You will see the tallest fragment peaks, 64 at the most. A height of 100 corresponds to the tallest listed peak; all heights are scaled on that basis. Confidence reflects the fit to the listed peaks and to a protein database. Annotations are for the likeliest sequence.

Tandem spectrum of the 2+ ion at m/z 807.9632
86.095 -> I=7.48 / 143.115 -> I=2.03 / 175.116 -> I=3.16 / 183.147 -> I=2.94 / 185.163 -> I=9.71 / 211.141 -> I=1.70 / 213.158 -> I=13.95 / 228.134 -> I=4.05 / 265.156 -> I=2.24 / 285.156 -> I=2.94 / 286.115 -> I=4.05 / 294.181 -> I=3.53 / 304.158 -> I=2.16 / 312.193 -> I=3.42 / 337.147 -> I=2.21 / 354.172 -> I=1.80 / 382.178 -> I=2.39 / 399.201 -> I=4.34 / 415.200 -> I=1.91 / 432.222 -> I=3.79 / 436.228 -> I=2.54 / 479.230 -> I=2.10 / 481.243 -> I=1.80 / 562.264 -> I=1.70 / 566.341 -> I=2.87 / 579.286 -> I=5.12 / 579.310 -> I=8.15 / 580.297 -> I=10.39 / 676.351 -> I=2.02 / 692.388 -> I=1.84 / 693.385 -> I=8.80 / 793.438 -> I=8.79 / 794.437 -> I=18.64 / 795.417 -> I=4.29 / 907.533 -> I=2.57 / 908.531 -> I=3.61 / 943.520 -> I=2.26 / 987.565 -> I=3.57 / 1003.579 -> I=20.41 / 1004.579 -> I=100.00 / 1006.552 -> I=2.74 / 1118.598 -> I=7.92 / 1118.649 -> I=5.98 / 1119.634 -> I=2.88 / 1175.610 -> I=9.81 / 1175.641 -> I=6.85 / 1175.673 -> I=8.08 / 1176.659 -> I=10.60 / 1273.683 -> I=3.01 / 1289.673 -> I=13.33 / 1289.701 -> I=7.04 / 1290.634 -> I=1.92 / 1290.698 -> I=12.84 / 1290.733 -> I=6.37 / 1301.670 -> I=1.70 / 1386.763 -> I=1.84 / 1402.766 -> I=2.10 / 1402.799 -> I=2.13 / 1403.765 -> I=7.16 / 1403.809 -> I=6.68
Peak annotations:
175.116	y1
304.158	y2
1289.673	y10
1402.766	y11
213.158	b2
185.163	a2
86.095	imm(L/I)
Top hit: VILTEKQELEKER
Assignment confidence: 60%

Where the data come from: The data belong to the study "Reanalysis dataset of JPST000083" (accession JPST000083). This one is from Homo sapiens. Sample details: strain: 414C2 induced pluripotent stem cell line; material: cells. Enzyme used for proteolysis: trypsin. Mass spectrometer used: TripleTOF 5600.